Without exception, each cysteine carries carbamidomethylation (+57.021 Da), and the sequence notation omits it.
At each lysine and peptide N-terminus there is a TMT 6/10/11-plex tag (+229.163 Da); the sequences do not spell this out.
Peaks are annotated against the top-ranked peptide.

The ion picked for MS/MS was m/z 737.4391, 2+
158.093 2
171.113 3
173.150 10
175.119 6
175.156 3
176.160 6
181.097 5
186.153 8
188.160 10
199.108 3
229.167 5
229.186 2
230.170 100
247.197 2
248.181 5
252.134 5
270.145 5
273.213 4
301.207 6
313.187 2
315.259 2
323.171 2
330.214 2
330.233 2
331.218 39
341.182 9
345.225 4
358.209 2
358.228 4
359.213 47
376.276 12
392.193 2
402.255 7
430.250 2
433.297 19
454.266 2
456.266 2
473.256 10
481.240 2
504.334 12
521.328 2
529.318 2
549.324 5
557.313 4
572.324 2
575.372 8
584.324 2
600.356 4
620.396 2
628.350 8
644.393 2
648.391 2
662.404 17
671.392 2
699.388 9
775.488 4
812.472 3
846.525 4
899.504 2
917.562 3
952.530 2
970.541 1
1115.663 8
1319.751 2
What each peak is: 376.28 y1, 433.30 y2, 504.33 y3, 575.37 y4, 662.40 y5, 775.49 y6, 846.53 y7, 917.56 y8, 1115.66 y10, 359.21 b1, 456.27 b2, 557.31 b3, 628.35 b4, 699.39 b5, 812.47 b6, 899.50 b7, 970.54 b8, 644.39 y5-H2O, 952.53 b8-H2O, 331.22 a1, 529.32 a3, 600.36 a4, 671.39 a5, 171.11 PT-CO internal, 181.10 PT-H2O internal, 199.11 PT internal, 252.13 PTA-H2O internal, 270.15 PTA internal, 341.18 PTAA internal, 454.27 PTAAI internal, 230.17 cleaved tag
Candidate sequences:
- EPTAAISAAGK | 99%
Monoisotopic mass: 1472.8604 Da; Mass error: +2.2 ppm; Cleavages seen: 10 of 10; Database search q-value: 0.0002; Precursor neutral mass: 1472.864 Da

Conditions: The sample was obtained from Emiliania huxleyi. Cleaved with trypsin. Acquisition: HCD on Q Exactive HF.